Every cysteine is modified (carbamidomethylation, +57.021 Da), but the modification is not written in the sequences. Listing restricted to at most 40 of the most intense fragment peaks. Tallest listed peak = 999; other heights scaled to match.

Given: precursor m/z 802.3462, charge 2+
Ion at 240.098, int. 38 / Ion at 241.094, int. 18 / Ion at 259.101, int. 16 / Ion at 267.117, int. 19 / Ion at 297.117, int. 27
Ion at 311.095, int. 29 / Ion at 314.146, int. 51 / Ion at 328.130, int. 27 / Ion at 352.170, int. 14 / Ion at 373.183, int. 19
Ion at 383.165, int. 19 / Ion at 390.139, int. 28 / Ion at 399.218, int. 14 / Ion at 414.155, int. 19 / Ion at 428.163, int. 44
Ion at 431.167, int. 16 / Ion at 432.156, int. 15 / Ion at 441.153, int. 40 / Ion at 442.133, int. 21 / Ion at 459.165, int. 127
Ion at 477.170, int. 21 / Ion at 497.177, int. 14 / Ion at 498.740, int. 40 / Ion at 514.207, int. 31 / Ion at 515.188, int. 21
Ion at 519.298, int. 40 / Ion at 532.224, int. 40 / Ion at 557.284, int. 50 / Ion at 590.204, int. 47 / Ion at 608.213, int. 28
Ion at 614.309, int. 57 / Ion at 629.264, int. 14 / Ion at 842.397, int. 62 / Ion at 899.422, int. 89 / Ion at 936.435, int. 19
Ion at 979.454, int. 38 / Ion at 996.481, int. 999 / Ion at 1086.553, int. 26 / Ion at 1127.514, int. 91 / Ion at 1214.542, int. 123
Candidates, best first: {"SGGGMSMPGPMGPMGPR": 0.99}
Modified residues: none
Chemical formula: C64H106N20O20S4
Calculated mass: 1602.6775 Da
Bonds covered: 8 of 16
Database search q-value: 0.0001
Observed mass: 1602.678 Da
Peak labels: y10 996.481 | b6-H2O 459.165 | y12 1214.542 | y11 1127.514 | y9 899.422 | y8 842.397 | y6 614.309 | y5 557.284 | b7-H2O 590.204 | y10++ 498.740 | y10-NH3 979.454 | b5 390.139 | b7 608.213 | b6 477.170 | b4-H2O 241.094 | b4 259.101

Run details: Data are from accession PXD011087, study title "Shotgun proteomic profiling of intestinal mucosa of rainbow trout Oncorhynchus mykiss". The specimen is from Oncorhynchus mykiss. Recorded for this sample: material: posterior intestinal mucosa; treatment: mock exposure (sterile tryptic soya broth); time: 3 days post exposure; extract: FASP tryptic digest. Protease for the digest: trypsin. Source instrument: TripleTOF 5600.